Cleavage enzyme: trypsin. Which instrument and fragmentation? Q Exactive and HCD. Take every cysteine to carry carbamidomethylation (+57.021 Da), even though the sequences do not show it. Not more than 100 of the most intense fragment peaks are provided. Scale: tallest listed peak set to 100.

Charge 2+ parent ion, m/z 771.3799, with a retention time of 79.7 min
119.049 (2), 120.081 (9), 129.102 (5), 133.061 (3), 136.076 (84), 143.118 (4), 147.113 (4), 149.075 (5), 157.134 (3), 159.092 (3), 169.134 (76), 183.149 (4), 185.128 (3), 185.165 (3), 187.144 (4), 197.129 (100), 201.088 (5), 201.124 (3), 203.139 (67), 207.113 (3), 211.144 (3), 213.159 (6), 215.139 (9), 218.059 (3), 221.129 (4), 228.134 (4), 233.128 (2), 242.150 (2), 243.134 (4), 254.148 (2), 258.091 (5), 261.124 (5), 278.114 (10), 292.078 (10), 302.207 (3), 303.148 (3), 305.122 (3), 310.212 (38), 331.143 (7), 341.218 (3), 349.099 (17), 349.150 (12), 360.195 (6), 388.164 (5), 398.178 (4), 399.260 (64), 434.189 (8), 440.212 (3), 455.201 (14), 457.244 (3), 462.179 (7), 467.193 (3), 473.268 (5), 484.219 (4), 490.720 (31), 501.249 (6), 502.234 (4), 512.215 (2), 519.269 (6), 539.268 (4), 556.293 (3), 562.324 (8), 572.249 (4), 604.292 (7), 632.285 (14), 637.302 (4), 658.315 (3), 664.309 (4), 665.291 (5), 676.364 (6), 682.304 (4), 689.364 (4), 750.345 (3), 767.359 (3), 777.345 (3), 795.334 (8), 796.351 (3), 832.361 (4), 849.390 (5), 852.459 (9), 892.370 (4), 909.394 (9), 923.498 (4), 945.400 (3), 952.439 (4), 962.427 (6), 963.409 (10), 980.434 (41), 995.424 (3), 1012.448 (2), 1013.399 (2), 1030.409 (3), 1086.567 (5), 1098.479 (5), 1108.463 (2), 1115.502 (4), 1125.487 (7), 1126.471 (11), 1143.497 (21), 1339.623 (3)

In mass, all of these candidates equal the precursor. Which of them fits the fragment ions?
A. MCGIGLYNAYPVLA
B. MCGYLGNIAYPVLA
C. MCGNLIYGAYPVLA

A, peptide MCGIGLYNAYPVLA. b and y ion matches: 12 for A, 10 for B and 10 for C.

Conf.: 99%
Fragment annotation: 136.076 -> imm. Y; 185.128 -> y2-18; 203.139 -> y2; 228.134 -> GIG internal; 292.078 -> b2; 302.207 -> y3; 310.212 -> PVL internal; 331.143 -> CGI internal; 341.218 -> GIGL internal; 349.099 -> b3; 349.150 -> YNA internal; 360.195 -> YPV internal; 388.164 -> CGIG internal; 399.260 -> y4; 434.189 -> a4; 462.179 -> b4; 512.215 -> YNAY internal; 562.324 -> y5; 604.292 -> a6; 632.285 -> b6; 777.345 -> b7-18; 892.370 -> b8-17; 909.394 -> b8; 952.439 -> a9; 962.427 -> b9-18; 963.409 -> b9-17; 980.434 -> b9; 1115.502 -> a10; 1125.487 -> b10-18; 1126.471 -> b10-17; 1143.497 -> b10; 1339.623 -> b12